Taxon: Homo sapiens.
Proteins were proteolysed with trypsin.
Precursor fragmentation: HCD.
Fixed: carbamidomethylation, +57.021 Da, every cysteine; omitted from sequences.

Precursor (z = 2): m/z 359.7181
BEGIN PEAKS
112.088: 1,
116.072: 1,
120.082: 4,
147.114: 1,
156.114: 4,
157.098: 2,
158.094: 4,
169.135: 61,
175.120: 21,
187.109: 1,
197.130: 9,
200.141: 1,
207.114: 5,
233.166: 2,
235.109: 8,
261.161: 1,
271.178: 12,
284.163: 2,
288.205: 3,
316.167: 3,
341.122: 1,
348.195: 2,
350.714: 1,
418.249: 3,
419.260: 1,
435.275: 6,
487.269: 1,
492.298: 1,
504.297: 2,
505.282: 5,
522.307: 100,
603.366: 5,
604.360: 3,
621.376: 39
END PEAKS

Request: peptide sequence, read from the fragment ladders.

A neutral mass of 717.422 Da follows from the precursor at m/z 359.7181 with charge 2+.

y-ion series, C-terminus onward, starting at 19.018 (water plus a proton):
y1 175.120: +156.102 = R
y2 288.205: +113.085 = L/I
y3 435.275: +147.070 = F
y4 522.307: +87.032 = S
y5 621.376: +99.069 = V
What is left from the last y ion to MH+: 97.05 = P

b fragments, read from the N-terminus, starting with one proton (1.007):
b2 197.130: +196.123 = a gap (could be P + V, in either order)
b3 284.163: +87.033 = S
The gap from the last b ion to the whole peptide (MH+, less water) is 416.26, which corresponds to a gap, left open

The peptide assignment is PVSFIR, for which the calculated mass is 717.417 Da. Note that the steps do not separate L from I.

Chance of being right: 99%
Assigned peaks:
mz,ion
112.088,imm. R-NH3
120.082,imm. F
158.094,y1-NH3
169.135,a2
175.120,y1
187.109,int VS
197.130,b2
207.114,int SF-CO
233.166,int FI-CO
235.109,int SF
261.161,int FI
271.178,y2-NH3
284.163,b3
288.205,y2
348.195,int SFI
350.714,prec-H2O 2+
418.249,y3-NH3
435.275,y3
504.297,y4-H2O
505.282,y4-NH3
522.307,y4
603.366,y5-H2O
621.376,y5